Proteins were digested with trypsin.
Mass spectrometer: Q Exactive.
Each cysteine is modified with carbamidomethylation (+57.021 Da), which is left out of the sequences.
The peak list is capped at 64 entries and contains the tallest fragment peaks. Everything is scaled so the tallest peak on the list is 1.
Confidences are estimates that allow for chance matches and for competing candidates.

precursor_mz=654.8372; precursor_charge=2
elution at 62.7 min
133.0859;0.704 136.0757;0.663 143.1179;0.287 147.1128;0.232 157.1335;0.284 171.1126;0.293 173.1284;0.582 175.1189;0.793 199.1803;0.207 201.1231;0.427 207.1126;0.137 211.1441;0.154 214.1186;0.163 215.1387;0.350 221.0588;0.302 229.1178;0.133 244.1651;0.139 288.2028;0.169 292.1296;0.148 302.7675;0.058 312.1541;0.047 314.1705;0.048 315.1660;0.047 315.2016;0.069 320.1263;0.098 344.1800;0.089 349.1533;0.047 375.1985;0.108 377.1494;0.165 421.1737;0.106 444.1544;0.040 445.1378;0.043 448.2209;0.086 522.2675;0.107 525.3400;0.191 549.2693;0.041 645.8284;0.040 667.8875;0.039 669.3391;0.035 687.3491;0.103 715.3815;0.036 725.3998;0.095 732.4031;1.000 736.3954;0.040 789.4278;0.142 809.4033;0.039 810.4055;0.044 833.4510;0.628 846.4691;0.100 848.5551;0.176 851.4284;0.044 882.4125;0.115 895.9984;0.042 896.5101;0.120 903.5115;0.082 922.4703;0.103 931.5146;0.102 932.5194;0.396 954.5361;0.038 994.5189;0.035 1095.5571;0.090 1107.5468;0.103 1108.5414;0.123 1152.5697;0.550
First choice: GVGM[Dioxidation]VTPLFAER
Assignment confidence: high
Mods: dioxidation on M4 | Calculated monoisotopic mass: 1307.6544 Da | Precursor mass error: +4.2 ppm | Bond coverage: 8 of 11 | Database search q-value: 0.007 | Observed mass: 1307.660 Da | Residues whose order the peaks leave open: G1-V2, P7-L8, A10-E11
Ion assignments:
175.12 y(1)
375.20 y(3)
522.27 y(4)
732.40 y(6)
833.45 y(7)
932.52 y(8)
1095.56 y(9)
1152.57 y(10)
214.12 b(3)
377.15 b(4)
715.38 y(6)-NH3
349.15 a(4)
645.83 precursor-H2O(2+)
320.13 int VGM[Dioxidation]
421.17 int GM[Dioxidation]VT